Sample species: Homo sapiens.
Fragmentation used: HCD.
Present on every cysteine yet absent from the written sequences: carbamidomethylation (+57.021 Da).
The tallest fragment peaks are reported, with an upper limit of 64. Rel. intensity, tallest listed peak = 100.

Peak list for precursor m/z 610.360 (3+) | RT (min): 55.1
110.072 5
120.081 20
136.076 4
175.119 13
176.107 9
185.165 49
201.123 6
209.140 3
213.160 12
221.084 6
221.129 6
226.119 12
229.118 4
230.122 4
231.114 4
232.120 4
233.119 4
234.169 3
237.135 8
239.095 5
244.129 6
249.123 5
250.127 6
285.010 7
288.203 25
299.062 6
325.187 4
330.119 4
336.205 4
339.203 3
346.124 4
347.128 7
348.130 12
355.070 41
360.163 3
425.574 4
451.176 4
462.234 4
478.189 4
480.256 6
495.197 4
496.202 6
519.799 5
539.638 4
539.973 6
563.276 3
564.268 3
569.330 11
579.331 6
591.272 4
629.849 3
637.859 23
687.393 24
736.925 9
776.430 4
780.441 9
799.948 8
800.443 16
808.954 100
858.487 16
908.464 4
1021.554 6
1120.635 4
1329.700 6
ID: LVGSVVHVLSHRQELR (good, 90%)
Modifications: none | Formula: C80H137N27O22 | Protein match: MTOR-associated protein MEAK7 (MEAK7, Q6P9B6) | Location: 133-148 | Organism: Homo sapiens | Stretches of unproven order: L9-E14
Labelled peaks:
110.072 5 imm. H
120.081 20 n/a
136.076 4 n/a
175.119 13 y1
176.107 9 n/a
185.165 49 a2
201.123 6 LS internal
209.140 3 VH-CO internal
213.160 12 b2
221.084 6 n/a
221.129 6 n/a
226.119 12 VGS-H2O internal
229.118 4 n/a
230.122 4 n/a
231.114 4 n/a
232.120 4 n/a
233.119 4 n/a
234.169 3 n/a
237.135 8 VH internal
239.095 5 n/a
244.129 6 VGS internal
249.123 5 n/a
250.127 6 n/a
285.010 7 n/a
288.203 25 y2
299.062 6 n/a
325.187 4 n/a
330.119 4 n/a
336.205 4 VVH internal
339.203 3 b4-H2O
346.124 4 n/a
347.128 7 n/a
348.130 12 n/a
355.070 41 n/a
360.163 3 n/a
425.574 4 n/a
451.176 4 n/a
462.234 4 n/a
478.189 4 n/a
480.256 6 n/a
495.197 4 n/a
496.202 6 n/a
519.799 5 y8++
539.638 4 y14+++
539.973 6 y14+++ iso1
563.276 3 n/a
564.268 3 n/a
569.330 11 y9++
579.331 6 n/a
591.272 4 n/a
629.849 3 n/a
637.859 23 y10++
687.393 24 y11++
736.925 9 y12++
776.430 4 n/a
780.441 9 y13++
799.948 8 y14-H2O++
800.443 16 y14-NH3++
808.954 100 y14++
858.487 16 y15++
908.464 4 y7-NH3
1021.554 6 y8-NH3
1120.635 4 n/a
1329.700 6 n/a